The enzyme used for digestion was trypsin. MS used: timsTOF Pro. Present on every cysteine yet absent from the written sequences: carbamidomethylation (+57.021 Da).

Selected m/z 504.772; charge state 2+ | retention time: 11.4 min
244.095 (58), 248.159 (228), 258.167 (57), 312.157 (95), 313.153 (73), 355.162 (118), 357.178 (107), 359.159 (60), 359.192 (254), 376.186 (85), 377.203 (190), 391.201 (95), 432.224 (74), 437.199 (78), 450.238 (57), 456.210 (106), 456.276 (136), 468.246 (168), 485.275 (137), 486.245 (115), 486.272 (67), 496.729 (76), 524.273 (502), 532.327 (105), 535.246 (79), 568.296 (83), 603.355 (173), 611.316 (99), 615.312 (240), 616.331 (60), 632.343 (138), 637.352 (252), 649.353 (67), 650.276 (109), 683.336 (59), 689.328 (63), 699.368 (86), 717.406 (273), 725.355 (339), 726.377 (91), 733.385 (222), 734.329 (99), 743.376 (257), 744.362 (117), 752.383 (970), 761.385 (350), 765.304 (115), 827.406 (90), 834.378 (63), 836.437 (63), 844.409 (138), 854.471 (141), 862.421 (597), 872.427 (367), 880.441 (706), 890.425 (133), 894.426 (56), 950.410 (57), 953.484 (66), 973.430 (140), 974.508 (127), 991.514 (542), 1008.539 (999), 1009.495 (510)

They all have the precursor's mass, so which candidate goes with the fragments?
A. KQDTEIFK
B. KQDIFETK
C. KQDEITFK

KQDIFETK, labeled B. Matched b and y ions by option: 4 for A, 10 for B and 4 for C.

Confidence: near certain, 99%
Peak labels: y2+ 248.159 | y3+ 377.203 | y4+ 524.273 | y5+ 637.352 | y6+ 752.383 | y7+ 880.441 | b4+ 485.275 | b5+ 632.343 | b6+ 761.385 | b7+ 862.421 | y3-H2O+ 359.192 | b3-NH3+ 355.162 | b4-NH3+ 468.246 | b5-NH3+ 615.312 | b6-H2O+ 743.376 | b6-NH3+ 744.362 | b7-H2O+ 844.409 | a6+ 733.385 | prec+ 1008.539 | int(QD) 244.095 | int(QDI) 357.178 | int(DIF) 376.186
Probably mixed in: HFNSFTTR, charge 2, m/z 505.25; its peaks: y5+ 611.316 | y6+ 725.355 | b6+ 734.329 | y7+ 872.427